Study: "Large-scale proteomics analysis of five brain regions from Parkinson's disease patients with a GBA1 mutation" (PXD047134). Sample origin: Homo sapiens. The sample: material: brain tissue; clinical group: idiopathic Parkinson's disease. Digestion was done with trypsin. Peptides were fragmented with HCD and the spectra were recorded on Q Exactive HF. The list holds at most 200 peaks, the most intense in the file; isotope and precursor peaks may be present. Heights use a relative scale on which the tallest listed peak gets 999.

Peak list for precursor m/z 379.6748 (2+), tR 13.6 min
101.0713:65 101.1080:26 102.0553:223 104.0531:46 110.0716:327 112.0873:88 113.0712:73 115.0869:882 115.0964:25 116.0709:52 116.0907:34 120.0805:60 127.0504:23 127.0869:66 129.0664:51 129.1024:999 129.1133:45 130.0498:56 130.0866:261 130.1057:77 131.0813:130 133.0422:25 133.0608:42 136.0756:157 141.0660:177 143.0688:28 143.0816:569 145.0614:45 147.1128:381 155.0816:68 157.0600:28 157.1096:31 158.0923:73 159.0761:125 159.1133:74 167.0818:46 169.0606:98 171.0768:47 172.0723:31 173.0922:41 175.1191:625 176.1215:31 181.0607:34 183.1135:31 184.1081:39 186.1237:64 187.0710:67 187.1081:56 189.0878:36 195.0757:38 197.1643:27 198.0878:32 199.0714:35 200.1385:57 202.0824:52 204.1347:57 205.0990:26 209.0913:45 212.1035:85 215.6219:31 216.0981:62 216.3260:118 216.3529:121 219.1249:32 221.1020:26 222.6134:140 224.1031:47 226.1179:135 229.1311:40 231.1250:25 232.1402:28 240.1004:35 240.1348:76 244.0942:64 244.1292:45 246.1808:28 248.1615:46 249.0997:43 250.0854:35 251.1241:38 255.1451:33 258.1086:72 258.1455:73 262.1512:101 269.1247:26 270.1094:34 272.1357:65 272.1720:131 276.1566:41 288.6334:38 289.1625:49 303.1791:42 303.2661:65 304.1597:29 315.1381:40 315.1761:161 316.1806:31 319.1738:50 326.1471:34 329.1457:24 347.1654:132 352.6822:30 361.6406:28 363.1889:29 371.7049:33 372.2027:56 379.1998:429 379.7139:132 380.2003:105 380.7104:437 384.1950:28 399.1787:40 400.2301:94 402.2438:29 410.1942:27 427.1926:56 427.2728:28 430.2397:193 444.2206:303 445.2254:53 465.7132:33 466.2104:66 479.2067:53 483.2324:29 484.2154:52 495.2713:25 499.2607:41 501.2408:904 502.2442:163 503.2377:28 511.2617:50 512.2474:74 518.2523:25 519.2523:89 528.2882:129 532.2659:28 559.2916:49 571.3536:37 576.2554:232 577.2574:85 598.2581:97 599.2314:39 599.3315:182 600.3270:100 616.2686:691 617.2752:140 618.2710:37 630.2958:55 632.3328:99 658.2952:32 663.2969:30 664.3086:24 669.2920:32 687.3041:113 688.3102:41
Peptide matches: {"AADGPGDR": "high"}
Calculated mass: 757.3355 Da
Share of listed intensity explained: 37%
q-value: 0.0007
Organism: Homo sapiens
Neutral mass: 757.335 Da
Residues the ladder does not order: G6-D7
Ions assigned: 501.2408 (y5), 115.0869 (a2), 616.2686 (y6), 175.1191 (y1), 143.0816 (b2), 444.2206 (y4), 502.2442 (y5 13C), 617.2752 (y6 13C), 222.6134 (y4++), 347.1654 (y3), 687.3041 (y7), 598.2581 (y6-H2O), 112.0873 (imm. R-NH3), 212.1035 (internal GPG), 158.0923 (y1-NH3), 258.1086 (b3), 272.1357 (y2-H2O), 244.0942 (internal ADG), 427.1926 (y4-NH3), 445.2254 (y4 13C), 484.2154 (y5-NH3), 129.1133 (imm. R), 688.3102 (y7 13C), 251.1241 (y5++), 240.1004 (b3-H2O), 270.1094 (internal DGP), 116.0907 (a2 13C), 669.2920 (y7-H2O), 157.1096 (y1-H2O), 176.1215 (y1 13C), 483.2324 (y5-H2O)